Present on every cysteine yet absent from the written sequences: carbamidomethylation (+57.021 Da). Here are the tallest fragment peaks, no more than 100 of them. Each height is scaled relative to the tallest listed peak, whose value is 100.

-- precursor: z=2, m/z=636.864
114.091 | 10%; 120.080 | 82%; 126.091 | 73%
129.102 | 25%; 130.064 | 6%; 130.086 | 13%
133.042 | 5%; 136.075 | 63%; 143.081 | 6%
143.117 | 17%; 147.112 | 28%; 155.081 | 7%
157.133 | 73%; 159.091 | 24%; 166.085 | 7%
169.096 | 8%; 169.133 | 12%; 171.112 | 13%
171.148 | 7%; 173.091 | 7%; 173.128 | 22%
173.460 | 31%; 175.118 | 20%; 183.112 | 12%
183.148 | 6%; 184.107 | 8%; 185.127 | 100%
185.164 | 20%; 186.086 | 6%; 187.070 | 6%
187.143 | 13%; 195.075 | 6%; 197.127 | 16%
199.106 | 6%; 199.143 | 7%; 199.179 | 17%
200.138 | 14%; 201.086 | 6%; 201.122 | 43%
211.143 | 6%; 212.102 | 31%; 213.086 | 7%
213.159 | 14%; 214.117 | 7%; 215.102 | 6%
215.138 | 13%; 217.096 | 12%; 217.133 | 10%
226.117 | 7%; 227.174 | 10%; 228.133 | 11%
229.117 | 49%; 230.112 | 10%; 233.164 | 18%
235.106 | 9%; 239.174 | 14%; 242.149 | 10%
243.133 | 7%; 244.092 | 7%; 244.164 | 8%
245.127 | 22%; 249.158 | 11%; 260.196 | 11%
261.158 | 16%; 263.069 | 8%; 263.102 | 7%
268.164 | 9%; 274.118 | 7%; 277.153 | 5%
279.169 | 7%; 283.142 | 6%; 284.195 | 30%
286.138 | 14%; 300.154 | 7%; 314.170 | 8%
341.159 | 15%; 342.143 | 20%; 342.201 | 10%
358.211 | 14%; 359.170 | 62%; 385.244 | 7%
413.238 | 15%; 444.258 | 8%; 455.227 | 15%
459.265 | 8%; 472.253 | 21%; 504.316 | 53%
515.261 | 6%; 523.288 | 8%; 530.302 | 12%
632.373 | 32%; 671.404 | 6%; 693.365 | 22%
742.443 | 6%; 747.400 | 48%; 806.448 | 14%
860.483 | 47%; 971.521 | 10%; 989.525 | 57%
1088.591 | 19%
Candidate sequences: {"ALVELDGAPFLK": 0.99}
PTMs: none
Elemental formula: C60H97N13O17
Explained intensity: 39%
Backbone bonds with an ion: 8 of 11
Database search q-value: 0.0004
Explained peaks: 147.112 y1, 260.196 y2, 504.316 y4, 632.373 y6, 747.400 y7, 860.483 y8, 989.525 y9, 1088.591 y10, 185.127 b2, 284.195 b3, 413.238 b4, 129.102 y1-H2O, 130.086 y1-NH3, 971.521 y9-H2O, 157.133 a2, 385.244 a4, 226.117 int(GAP), 244.092 int(DGA), 286.138 int(LDG), 342.201 int(LVE), 358.211 int(PFL), 120.080 F immonium

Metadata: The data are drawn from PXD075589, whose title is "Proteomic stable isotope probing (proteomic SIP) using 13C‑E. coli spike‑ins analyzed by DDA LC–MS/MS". Conditions of this sample: organism: mouse gut microbiome with Escherichia coli spike-in; material: feces peptides spiked with E. coli peptides; treatment: 13C-labeled E. coli peptide spike-in; dose: 50 atom% 13C. Cleavage enzyme: trypsin. Mass spectrometer Orbitrap Fusion, fragmentation HCD.